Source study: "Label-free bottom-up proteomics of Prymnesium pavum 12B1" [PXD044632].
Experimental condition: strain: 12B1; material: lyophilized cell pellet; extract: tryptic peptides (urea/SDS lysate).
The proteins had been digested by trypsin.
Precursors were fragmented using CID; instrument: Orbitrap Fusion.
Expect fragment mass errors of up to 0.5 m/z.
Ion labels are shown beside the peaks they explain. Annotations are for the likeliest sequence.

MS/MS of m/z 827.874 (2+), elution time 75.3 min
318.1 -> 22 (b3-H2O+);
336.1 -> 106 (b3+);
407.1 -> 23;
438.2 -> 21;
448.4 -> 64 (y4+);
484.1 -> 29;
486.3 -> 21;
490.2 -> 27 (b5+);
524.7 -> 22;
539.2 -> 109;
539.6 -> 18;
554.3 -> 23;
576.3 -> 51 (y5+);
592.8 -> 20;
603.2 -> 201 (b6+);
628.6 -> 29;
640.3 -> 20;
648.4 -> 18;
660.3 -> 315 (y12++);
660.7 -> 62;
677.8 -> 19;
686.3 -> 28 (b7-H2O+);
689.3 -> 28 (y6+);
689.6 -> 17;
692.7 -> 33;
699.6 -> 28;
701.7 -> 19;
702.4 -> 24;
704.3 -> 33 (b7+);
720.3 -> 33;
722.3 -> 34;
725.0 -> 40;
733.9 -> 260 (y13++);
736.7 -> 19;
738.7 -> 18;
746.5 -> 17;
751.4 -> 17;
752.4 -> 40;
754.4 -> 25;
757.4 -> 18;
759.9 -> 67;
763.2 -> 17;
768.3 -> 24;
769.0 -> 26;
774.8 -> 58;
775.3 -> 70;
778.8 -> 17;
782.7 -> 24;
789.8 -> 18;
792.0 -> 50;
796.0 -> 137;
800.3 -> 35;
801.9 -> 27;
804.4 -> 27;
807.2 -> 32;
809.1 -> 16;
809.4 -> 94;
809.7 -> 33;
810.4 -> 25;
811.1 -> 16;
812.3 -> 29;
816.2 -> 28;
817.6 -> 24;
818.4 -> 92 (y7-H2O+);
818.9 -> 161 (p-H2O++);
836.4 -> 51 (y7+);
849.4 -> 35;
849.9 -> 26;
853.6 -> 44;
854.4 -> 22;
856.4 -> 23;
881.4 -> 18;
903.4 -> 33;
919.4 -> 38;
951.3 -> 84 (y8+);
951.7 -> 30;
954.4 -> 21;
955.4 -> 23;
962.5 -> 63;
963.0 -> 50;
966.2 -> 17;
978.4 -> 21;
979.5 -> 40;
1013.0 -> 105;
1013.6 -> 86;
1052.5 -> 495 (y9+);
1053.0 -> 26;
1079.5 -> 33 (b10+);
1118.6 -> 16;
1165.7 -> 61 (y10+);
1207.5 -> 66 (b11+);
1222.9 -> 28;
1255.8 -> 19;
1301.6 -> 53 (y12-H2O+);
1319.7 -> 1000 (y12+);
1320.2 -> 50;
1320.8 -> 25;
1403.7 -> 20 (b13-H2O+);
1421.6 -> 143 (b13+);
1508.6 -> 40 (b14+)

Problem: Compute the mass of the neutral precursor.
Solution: 1653.733 Da, from (m/z − 1.00728) × 2.

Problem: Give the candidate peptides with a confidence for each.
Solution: GMM(ox)PGITDM(ox)LQDVSK
P(correct): 0.95

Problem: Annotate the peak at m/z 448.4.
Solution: The m/z 448.4 peak is y4+, meaning the last 4 residues (DVSK), charge 1+.

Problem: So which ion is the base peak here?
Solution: The identity of the m/z 1319.7 peak is y12+: the last 12 residues (PGITDMLQDVSK), charge 1+.